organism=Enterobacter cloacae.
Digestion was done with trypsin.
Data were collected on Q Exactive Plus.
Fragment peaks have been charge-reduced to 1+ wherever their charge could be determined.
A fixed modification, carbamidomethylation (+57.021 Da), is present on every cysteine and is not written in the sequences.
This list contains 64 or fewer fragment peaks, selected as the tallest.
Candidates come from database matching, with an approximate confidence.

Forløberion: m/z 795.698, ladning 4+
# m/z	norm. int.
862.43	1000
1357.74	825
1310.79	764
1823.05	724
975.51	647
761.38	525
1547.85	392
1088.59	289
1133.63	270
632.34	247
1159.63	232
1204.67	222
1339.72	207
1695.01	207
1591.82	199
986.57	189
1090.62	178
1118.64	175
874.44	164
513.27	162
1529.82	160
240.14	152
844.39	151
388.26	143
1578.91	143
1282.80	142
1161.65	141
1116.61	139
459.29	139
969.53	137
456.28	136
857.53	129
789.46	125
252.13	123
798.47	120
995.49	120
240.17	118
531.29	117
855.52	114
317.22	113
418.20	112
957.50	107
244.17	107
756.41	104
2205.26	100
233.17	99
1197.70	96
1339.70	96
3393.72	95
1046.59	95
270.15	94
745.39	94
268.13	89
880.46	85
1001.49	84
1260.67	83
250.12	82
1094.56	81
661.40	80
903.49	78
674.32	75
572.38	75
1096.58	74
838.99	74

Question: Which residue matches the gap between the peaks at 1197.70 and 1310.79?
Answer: Gap 113.09: leucine or isoleucine (L/I), residue mass 113.08.

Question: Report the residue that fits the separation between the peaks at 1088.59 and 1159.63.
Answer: The match is alanine (A): gap 71.04, residue mass 71.04.

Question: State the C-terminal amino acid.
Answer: Residue: arginine (R).

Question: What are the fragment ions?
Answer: 252.13 int(PTA-H2O) | 270.15 int(PTA) | 418.20 y3 | 456.28 b4 | 513.27 y4-H2O | 531.29 y4 | 632.34 y5 | 761.38 y6 | 789.46 b15-H2O²⁺ | 798.47 b15²⁺ | 838.99 b16-H2O²⁺ | 862.43 y7 | 957.50 y8-H2O | 975.51 y8 | 1046.59 b20²⁺ | 1088.59 y9 | 1159.63 y10 | 1197.70 b11 | 1260.67 y11 | 1282.80 a12 | 1310.79 b12 | 1339.72 y12-H2O | 1357.74 y12 | 1578.91 b15-NH3 | 1695.01 b16 | 1823.05 b17 | 2205.26 b21

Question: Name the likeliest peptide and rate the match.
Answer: KVDIKPFAIQGLPTSVQPTALLTETLNER
ID confidence: near certain, 99%

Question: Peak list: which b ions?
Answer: b4, b11, b12, b15, b16, b17, b20 and b21.

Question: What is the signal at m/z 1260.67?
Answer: That peak, m/z 1260.67, is y11: the last 11 residues (TALLTETLNER), charge 1+.

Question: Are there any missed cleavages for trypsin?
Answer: 1, located after K1.